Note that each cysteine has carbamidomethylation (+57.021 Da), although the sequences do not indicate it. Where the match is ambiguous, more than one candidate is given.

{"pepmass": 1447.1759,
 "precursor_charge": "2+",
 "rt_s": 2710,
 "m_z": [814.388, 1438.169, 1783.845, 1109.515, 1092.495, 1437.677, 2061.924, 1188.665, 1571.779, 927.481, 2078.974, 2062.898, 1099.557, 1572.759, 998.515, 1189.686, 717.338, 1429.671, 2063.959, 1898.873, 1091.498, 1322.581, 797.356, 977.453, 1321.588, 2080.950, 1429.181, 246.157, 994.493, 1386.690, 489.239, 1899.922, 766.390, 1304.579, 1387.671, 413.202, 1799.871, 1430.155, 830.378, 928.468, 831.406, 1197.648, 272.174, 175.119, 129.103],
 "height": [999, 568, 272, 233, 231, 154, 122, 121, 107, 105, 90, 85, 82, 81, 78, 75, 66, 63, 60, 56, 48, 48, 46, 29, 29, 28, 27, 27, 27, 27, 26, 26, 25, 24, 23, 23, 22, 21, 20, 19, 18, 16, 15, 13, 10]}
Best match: QTLSSGEKYDPDANTWTALPPMNEAR picked at isotope +1
Estimated probability: 90%
Also possible: none found
Formula: C124H190N34O44S
Calculated monoisotopic mass: 2891.3396 Da
Matched intensity: 82%
From protein: Gigaxonin (GAN, Q9H2C0)
Protein positions: 339-364
Protein's organism: Homo sapiens
Neutral mass: 2892.337 Da (M+1 peak)
Order not shown by the fragments: Q1-K8, P11-D12, A13-N14, T15-W16, P21-M22, N23-E24
Matched peaks: y1 (175.119); y2 (246.157); b4-NH3 (413.202); y4 (489.239); y6 (717.338); y7-NH3 (797.356); y7 (814.388); y8 (927.481); b9-NH3 (977.453); b9 (994.493); y9 (998.515); b10-H2O (1091.498); b10-NH3 (1092.495); y10 (1099.557); b10 (1109.515); b12-NH3 (1304.579); b12 (1321.588); b12 13C (1322.581); y12 (1386.690); prec-H2O++ (1437.677); prec-NH3++ (1438.169); y14 (1571.779); y16 (1783.845); y17 (1898.873); y18 (2061.924); b19 (2078.974)

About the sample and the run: Sample species: Homo sapiens. Protein cleavage by trypsin. Fragmented using HCD.